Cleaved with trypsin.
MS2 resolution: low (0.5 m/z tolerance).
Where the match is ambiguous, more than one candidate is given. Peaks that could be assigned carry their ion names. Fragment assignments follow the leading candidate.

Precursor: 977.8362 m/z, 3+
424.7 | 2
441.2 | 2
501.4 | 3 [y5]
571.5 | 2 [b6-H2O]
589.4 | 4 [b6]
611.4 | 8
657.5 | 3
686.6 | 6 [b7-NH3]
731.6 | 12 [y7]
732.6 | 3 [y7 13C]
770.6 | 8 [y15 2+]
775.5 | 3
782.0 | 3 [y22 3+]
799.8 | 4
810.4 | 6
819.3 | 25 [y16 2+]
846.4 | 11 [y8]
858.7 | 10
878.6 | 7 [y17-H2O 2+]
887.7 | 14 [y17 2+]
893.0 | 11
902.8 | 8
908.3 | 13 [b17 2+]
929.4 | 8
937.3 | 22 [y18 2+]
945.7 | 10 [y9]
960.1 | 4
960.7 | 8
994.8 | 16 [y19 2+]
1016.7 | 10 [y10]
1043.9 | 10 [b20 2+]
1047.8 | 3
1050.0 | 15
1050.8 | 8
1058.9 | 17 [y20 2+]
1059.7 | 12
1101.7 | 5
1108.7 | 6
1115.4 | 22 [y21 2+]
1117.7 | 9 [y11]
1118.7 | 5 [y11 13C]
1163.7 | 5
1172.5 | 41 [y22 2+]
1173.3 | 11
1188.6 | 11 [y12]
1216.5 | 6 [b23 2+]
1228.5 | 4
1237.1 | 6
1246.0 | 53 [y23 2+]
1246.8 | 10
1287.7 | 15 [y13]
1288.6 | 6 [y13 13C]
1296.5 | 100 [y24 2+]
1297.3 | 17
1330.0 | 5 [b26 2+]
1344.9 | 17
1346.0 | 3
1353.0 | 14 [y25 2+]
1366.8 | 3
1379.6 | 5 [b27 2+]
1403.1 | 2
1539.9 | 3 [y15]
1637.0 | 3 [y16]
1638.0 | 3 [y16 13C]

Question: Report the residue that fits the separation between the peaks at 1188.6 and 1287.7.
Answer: gap=99.1; residue=valine (V); residue mass=99.1

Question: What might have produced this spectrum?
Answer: AGVITFNLQDVHPHDVATAVDTEGVAVR - high, 99%

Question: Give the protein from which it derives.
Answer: Probable cysteine desulfurase (csd, P63518), residues 336 to 363.

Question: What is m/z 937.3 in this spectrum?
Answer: m/z 937.3 is labelled y18 2+, which refers to the last 18 residues (VHPHDVATAVDTEGVAVR), charge 2+.

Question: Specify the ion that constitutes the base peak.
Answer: At m/z 1296.5 the ion is y24 2+, which denotes the last 24 residues (TFNLQDVHPHDVATAVDTEGVAVR), charge 2+.

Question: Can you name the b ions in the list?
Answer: b6, b17, b20, b23, b26 and b27.